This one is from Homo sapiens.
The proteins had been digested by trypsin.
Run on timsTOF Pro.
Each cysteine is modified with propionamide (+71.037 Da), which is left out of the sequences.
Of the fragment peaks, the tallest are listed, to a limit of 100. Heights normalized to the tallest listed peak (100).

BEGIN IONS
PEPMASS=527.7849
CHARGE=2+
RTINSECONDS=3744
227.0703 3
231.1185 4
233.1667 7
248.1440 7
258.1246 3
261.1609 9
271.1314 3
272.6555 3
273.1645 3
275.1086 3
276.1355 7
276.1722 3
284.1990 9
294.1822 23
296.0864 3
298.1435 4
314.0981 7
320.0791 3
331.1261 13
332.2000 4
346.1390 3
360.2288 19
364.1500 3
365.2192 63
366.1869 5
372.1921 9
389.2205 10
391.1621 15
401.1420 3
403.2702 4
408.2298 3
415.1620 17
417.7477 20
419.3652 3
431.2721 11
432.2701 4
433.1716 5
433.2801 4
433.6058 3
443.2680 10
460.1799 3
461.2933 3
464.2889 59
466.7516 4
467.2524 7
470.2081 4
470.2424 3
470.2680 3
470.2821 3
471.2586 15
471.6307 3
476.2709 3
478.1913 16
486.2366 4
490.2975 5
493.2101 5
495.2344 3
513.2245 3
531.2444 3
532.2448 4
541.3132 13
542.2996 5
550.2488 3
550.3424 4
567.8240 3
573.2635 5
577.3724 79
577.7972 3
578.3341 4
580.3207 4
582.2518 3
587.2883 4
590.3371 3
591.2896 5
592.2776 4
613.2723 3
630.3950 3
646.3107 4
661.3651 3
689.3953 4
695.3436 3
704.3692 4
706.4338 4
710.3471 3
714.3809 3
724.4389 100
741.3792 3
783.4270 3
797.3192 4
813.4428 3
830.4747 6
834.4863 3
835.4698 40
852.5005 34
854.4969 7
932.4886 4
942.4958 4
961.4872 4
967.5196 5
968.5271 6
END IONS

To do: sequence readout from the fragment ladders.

At charge 2+, a precursor m/z of 527.7849 gives a neutral mass of 1053.555 Da.

Here is the y series, read from the C-terminus and starting from water plus a proton (19.018):
y2 294.1822: +275.1644 = possibly F + K (order not shown)
y3 365.2192: +71.0370 = A
y4 464.2889: +99.0697 = V
y5 577.3724: +113.0835 = L/I
y6 724.4389: +147.0665 = F
y7 852.5005: +128.0616 = Q
y8 967.5196: +115.0191 = D
Taking the last y ion from MH+ leaves 87.04 = S

For the b series, read from the N-terminus and start from a proton (1.007):
b 331.1261: +330.1188 = unidentified residues
b 478.1913: +147.0652 = F

Putting the steps together: SDQFLVA[gap 275.1644]. This is not a full sequence. Each L may be isoleucine.

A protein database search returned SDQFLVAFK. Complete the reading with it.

- FK: calculated 275.163, observed 275.1644
Total: 1053.549 Da calculated, 1053.555 Da from the precursor.

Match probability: 99%
Fragment assignments:
724.4389: y6
577.3724: y5
365.2192: y3
464.2889: y4
835.4698: y7-17
852.5005: y7
294.1822: y2
360.2288: int(FLV)
478.1913: b4
391.1621: int(DQF)
331.1261: b3
389.2205: int(QFL)
261.1609: int(FL)
284.1990: int(LVA)
233.1667: int(FL-28)
314.0981: b3-17
276.1355: int(QF)
968.5271: y8 isotope
967.5196: y8
573.2635: b5-18
276.1722: y2-18
460.1799: b4-18